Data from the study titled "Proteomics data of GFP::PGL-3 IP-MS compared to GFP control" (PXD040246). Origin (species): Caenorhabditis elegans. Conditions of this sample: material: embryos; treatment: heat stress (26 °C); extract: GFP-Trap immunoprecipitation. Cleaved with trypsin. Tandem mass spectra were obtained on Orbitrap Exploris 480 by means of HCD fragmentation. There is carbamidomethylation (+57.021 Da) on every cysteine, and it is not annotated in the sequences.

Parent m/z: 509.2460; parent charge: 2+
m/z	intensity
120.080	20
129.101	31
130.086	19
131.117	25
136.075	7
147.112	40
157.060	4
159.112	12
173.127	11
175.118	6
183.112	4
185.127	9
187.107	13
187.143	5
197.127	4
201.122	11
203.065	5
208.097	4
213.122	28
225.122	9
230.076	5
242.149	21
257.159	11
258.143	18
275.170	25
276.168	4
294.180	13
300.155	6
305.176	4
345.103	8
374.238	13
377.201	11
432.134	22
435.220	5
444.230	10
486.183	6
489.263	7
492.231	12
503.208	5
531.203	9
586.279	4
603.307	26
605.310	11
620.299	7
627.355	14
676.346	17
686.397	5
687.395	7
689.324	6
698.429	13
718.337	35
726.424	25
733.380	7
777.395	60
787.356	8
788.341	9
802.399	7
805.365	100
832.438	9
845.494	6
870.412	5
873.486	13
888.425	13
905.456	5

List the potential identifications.
1. [+42.0106]-GISDNDVQK, probability 99%

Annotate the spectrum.
147.112,y1
275.170,y2
374.238,y3
489.263,y4
603.307,y5
718.337,y6
805.365,y7
213.122,b2
300.155,b3
129.101,y1-H2O
130.086,y1-NH3
257.159,y2-H2O
258.143,y2-NH3
586.279,y5-NH3
787.356,y7-H2O
788.341,y7-NH3
185.127,a2
345.103,int. DND
432.134,int. SDND

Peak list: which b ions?
b2 and b3.